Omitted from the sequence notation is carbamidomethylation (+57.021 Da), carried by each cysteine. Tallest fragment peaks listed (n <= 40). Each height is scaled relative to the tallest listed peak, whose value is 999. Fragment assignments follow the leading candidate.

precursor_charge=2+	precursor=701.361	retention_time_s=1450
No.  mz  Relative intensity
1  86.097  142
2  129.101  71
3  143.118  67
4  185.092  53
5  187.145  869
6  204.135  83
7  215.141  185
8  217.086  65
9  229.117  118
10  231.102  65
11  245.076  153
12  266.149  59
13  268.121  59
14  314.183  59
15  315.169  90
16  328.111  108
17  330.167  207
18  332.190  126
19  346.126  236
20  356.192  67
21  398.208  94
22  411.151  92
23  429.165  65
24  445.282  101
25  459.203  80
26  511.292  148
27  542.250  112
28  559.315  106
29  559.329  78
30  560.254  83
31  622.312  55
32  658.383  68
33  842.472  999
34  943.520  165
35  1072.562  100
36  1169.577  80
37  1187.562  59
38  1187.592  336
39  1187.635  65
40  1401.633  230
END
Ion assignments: 86.097 (L/I immonium) | 129.101 (y1-H2O) | 185.092 (PS internal) | 187.145 (a2) | 204.135 (y2) | 215.141 (b2) | 217.086 (DE-CO internal) | 229.117 (ID internal) | 231.102 (ET internal) | 245.076 (DE internal) | 314.183 (y3-H2O) | 315.169 (y3-NH3) | 328.111 (DET-H2O internal) | 330.167 (b3) | 332.190 (y3) | 346.126 (DET internal) | 356.192 (NLQ internal) | 398.208 (PSVN internal) | 445.282 (y4) | 459.203 (b4) | 511.292 (PSVNL internal) | 542.250 (b5-H2O) | 559.315 (y5) | 560.254 (b5) | 658.383 (y6) | 842.472 (y8) | 943.520 (y9) | 1072.562 (y10) | 1169.577 (y11-H2O) | 1187.592 (y11)
Best hit: TIDETPSVNLQGK
Estimated confidence: 99%
Formula: C59H100N16O23; Monoisotopic mass: 1400.7147 Da; Share of listed intensity explained: 86%; Measured neutral mass: 1400.707 Da

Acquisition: The origin of the sample is Schistosoma haematobium. Experimental condition: run type: fraction series; strain: Egyptian strain; extract: OFFGEL fraction, trypsin digest; fraction: 5. Enzymatic digestion was performed using trypsin. Spectra from TripleTOF 5600.